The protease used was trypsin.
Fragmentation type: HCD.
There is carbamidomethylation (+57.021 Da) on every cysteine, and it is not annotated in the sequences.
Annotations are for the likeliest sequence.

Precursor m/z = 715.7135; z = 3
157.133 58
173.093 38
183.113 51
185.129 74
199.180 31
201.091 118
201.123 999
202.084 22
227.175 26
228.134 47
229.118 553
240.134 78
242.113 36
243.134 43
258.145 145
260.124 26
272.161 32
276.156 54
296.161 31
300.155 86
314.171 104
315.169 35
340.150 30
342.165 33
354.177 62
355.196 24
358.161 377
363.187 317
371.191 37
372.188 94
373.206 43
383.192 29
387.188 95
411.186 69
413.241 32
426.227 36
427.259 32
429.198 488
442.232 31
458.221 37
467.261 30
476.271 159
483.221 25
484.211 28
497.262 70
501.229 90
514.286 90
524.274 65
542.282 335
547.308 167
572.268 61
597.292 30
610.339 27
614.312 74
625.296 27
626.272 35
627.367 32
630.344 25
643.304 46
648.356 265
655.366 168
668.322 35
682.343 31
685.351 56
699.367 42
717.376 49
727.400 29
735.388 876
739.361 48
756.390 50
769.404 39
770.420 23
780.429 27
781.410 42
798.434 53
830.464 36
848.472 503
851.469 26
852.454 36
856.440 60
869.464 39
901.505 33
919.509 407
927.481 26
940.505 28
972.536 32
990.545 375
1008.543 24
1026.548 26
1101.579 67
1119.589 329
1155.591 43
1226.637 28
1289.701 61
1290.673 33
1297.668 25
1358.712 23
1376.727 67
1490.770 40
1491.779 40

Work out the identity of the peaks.
y2 +EK = 276.156; y3 +S = 363.187; y4 +L = 476.271; y5 +A = 547.308; y6 +T = 648.356; y7 +S = 735.388; y8 +L = 848.472; y9 +A = 919.509; y10 +A = 990.545; y11 +E = 1119.589; y12 +K[Acetyl] = 1289.701; y13 +S = 1376.727; y14 +N = 1490.770; b2 +DL = 229.118; b3 +E = 358.161; b4 +A = 429.198; b5 +L = 542.282; b6 +L = 655.366; b7 +N = 769.404; b8 +S = 856.440; b9 +K[Acetyl] = 1026.548; b10 +E = 1155.591; b12 +AA = 1297.668; y2-H2O = 258.145; y3-H2O 2+ = 173.093; y6-H2O = 630.344; y7-H2O = 717.376; y8-H2O = 830.464; y9-H2O = 901.505; y10-H2O = 972.536; y11-H2O = 1101.579; y13-H2O = 1358.712; b3-H2O = 340.150; b4-H2O = 411.186; b5-H2O = 524.274; b9-H2O = 1008.543; a2 = 201.123; a5 = 514.286; a6 = 627.367; int AL-CO = 157.133; int AL = 185.129; int LL-CO = 199.180; int NS = 202.084; int LL = 227.175; int LN = 228.134; int STA-H2O = 242.113; int LE = 243.134; int STA = 260.124; int ALS = 272.161; int LEA-H2O = 296.161; int K[Acetyl]E = 300.155; int LEA = 314.171; int LNS = 315.169; int NSK[Acetyl]-H2O = 354.177; int K[Acetyl]EA = 371.191; int NSK[Acetyl] = 372.188; int ALST = 373.206; int SK[Acetyl]E = 387.188; int K[Acetyl]EAA = 442.232; int NSK[Acetyl]E = 501.229; y14 isotope = 1491.779

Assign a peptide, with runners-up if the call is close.
  DLEALLNSK[Acetyl]EAALSTALSEK, probability 99%